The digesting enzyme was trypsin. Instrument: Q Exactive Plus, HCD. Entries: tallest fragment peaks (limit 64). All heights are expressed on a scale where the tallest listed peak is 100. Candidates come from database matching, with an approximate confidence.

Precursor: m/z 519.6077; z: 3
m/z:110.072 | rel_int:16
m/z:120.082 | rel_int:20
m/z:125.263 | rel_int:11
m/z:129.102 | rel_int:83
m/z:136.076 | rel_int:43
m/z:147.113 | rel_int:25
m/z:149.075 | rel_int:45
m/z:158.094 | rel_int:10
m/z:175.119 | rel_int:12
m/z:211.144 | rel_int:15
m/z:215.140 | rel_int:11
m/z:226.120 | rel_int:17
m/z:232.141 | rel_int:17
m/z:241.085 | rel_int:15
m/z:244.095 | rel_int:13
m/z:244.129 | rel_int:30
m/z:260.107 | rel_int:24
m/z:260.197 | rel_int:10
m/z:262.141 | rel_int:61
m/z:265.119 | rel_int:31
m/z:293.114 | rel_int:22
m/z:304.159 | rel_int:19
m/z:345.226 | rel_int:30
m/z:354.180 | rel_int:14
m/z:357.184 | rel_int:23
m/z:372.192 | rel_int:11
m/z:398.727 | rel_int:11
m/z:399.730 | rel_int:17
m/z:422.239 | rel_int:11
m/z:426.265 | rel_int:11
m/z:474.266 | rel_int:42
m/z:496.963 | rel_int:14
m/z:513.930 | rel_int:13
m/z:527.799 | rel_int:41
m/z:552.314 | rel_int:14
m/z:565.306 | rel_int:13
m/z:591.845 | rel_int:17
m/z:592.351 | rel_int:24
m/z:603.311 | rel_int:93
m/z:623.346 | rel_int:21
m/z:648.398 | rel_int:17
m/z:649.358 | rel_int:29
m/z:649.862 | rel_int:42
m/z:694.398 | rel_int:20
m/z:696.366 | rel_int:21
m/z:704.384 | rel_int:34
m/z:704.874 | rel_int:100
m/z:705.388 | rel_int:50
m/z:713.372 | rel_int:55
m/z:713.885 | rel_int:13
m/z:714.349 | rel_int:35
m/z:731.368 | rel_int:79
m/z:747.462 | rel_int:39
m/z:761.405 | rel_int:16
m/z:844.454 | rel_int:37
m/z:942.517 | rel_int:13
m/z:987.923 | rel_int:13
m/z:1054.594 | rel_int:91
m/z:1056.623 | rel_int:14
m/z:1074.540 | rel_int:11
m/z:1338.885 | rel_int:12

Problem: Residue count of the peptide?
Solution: Residues: 13.

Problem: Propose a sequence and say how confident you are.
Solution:
- MQDKPLLQEELGR [99%]

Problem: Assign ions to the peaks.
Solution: 158.094 y1-NH3 | 175.119 y1 | 211.144 int PL | 232.141 y2 | 244.095 int QD | 244.129 int DK | 260.107 b2 | 345.226 y3 | 357.184 b6++ | 474.266 y4 | 513.930 parent-NH3+++ | 527.799 y9++ | 591.845 y10++ | 592.351 y10++ M+1 | 603.311 y5 | 649.358 y11++ | 649.862 y11++ M+1 | 704.384 y12-H2O++ | 704.874 y12-NH3++ | 713.372 b6 | 714.349 y6-NH3 | 731.368 y6 | 844.454 y7 | 1054.594 y9

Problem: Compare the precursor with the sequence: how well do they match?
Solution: The error is -1.0 ppm relative to the theoretical m/z of 519.6082.

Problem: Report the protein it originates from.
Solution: Ribosomal RNA processing protein 1 homolog A (RRP1, P56182), residues 65 to 77.